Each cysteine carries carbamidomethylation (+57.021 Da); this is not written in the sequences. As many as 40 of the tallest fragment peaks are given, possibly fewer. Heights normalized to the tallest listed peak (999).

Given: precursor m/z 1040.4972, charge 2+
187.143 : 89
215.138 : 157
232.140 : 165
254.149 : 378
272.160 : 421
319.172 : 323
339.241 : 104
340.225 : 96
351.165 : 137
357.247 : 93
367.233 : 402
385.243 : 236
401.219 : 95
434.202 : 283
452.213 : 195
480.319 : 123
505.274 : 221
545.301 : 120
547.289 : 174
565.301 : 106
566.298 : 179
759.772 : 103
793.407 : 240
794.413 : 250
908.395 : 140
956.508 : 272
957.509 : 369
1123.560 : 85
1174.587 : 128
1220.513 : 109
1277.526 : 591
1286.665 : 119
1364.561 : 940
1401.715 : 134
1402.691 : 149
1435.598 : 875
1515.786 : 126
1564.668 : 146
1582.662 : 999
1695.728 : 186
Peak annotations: 1582.662 [y13], 1695.728 [y14], 385.243 [b4], 1174.587 [b11], 1564.668 [y13-H2O], 367.233 [b4-H2O], 480.319 [b5-H2O], 357.247 [a4], 254.149 [internal-IGT-H2O], 272.160 [internal-IGT]
Likeliest peptide: IIGTLQNSAEFSEAFHCR
Match confidence: 60%

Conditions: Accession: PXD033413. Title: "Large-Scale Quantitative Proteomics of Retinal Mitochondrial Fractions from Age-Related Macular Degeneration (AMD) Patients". Sample origin: Homo sapiens. Proteolysis was carried out with trypsin. The instrument in this experiment was Orbitrap Fusion Lumos.